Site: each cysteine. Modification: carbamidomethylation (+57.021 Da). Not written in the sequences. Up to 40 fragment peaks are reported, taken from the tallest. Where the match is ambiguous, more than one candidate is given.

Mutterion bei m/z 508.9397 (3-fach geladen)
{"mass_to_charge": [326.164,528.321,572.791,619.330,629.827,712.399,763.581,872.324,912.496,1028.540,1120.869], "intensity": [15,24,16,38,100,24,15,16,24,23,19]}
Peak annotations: [(528.321, "y5"), (619.330, "y12^2+"), (712.399, "y7"), (912.496, "y9")]
Best match: SSLPEVEASPPAGKR
P(correct): 90%
Lower-ranked matches: none
Calculated monoisotopic mass: 1523.7944 Da | Precursor mass error: +1.9 ppm | Explained intensity: 35% | Bonds covered: 4 of 14 | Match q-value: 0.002 | Precursor neutral mass: 1523.797 Da

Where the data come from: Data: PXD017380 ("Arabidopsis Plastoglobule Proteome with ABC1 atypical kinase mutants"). The sample was obtained from Arabidopsis thaliana. Conditions of this sample: strain: Col-0; time: 2.5 weeks growth; medium: soil, 16 hour photoperiod. Proteins were cut into peptides with trypsin. The peptides were measured on Q Exactive.